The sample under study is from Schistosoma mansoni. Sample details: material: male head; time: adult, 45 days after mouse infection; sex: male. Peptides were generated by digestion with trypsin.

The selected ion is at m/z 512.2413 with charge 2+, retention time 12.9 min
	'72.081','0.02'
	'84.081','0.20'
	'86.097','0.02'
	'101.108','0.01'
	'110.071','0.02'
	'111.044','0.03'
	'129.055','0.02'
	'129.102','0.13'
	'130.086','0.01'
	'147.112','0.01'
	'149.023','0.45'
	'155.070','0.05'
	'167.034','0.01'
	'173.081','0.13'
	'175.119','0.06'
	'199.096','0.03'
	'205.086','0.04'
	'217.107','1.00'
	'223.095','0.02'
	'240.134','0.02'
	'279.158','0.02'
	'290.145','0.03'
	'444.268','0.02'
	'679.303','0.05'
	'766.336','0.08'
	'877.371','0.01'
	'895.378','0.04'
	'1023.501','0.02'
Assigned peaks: 175.119 y1, 290.145 y2, 679.303 y5, 766.336 y6, 895.378 y7, 877.371 y7-H2O, 240.134 b2-H2O, 101.108 a1, 84.081 imm(K-NH3)
Suggested sequence: KESPYEDR
P(correct): 90%
Elemental formula: C43H66N12O17
Backbone bonds with an ion: 5 of 7
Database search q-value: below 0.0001